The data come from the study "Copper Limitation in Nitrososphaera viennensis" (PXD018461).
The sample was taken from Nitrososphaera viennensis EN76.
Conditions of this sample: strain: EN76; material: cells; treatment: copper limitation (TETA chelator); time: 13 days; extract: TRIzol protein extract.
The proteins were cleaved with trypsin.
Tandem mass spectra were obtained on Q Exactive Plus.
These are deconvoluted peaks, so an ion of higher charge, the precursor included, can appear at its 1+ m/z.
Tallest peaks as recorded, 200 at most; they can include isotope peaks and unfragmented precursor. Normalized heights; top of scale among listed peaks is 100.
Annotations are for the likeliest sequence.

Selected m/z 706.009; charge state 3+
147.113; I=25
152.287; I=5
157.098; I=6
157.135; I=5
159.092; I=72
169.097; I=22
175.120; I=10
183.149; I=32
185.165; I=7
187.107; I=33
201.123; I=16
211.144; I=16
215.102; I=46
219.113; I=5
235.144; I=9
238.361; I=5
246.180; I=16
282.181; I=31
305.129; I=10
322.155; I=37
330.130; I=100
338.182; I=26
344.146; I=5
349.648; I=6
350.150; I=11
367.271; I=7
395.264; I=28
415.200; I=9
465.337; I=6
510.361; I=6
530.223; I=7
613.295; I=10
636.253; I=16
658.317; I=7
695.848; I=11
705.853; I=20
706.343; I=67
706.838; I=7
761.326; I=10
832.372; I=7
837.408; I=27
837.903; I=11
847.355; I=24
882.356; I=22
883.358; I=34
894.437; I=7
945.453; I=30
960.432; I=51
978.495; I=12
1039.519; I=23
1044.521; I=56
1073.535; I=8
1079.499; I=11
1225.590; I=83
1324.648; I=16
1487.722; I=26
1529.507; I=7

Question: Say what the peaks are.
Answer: y1 = 147.113 | y2 = 246.180 | y9 = 1039.519 | y11 = 1225.590 | y11(2+) = 613.295 | y12 = 1324.648 | y13 = 1487.722 | y14(2+) = 837.408 | b2 = 215.102 | b3 = 330.130 | y7-NH3 = 894.437 | b12-H2O(2+) = 658.317 | a2 = 187.107 | internal-VG = 157.098 | internal-WY-CO = 322.155 | internal-DDL = 344.146 | internal-WY = 350.150 | internal-DLW = 415.200 | internal-DDLW = 530.223 | imm W = 159.092 | y14(2+) M+1 = 837.903

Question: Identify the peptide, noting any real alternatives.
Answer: VDDLWYVGEGAKQDMYVK
Match confidence: very strong
Other contenders: none found